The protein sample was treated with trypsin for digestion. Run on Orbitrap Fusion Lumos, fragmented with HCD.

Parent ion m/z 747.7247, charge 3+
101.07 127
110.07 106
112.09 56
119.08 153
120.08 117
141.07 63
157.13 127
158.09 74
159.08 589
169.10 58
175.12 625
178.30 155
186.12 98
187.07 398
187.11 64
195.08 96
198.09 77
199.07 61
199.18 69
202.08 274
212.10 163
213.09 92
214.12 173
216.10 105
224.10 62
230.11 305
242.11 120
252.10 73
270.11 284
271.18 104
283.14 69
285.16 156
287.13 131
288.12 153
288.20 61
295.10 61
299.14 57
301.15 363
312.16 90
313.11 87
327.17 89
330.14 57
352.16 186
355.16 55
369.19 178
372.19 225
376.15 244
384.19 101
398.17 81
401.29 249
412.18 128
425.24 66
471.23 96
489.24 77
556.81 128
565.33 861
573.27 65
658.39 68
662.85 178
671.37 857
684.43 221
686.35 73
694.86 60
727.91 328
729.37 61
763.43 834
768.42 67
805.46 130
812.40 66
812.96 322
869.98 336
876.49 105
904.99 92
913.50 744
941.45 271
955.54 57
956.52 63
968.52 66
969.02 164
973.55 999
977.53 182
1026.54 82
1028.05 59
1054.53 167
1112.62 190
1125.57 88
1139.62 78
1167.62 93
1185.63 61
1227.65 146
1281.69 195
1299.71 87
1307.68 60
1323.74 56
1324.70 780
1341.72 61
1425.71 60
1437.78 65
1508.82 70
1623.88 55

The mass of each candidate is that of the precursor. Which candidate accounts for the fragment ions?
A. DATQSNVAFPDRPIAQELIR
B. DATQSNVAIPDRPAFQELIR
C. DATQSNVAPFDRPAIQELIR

Candidate B.

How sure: 99%
Fragment matches: 101.07 -> imm Q; 112.09 -> imm R-17; 120.08 -> imm F; 158.09 -> y(1)-17; 159.08 -> a(2); 169.10 -> internal PA; 175.12 -> y(1); 186.12 -> internal NV-28; 187.07 -> b(2); 198.09 -> internal QS-18; 202.08 -> internal SN; 212.10 -> internal TQ-18; 213.09 -> internal PD; 214.12 -> internal NV; 216.10 -> internal QS; 230.11 -> internal TQ; 270.11 -> b(3)-18; 271.18 -> y(2)-17; 283.14 -> internal ATQ-18; 285.16 -> internal NVA; 288.12 -> b(3); 288.20 -> y(2); 301.15 -> internal ATQ; 330.14 -> internal QSN; 369.19 -> internal PDR; 372.19 -> internal SNVA; 398.17 -> b(4)-18; 401.29 -> y(3); 556.81 -> y(9)-17^2; 565.33 -> y(9)^2; 573.27 -> internal PAFQE; 658.39 -> y(5); 662.85 -> y(11)-17^2; 671.37 -> y(11)^2; 686.35 -> internal PAFQEL; 727.91 -> y(12)^2; 763.43 -> y(13)^2; 805.46 -> y(6); 812.96 -> y(14)^2; 869.98 -> y(15)^2; 876.49 -> y(7); 904.99 -> y(16)-17^2; 913.50 -> y(16)^2; 955.54 -> y(8)-18; 956.52 -> y(8)-17; 968.52 -> y(17)-18^2; 969.02 -> y(17)-17^2; 973.55 -> y(8); 977.53 -> y(17)^2; 1028.05 -> y(18)^2; 1112.62 -> y(9)-17; 1227.65 -> y(10)-17; 1324.70 -> y(11)-17; 1341.72 -> y(11); 1437.78 -> y(12)-17; 1508.82 -> y(13)-17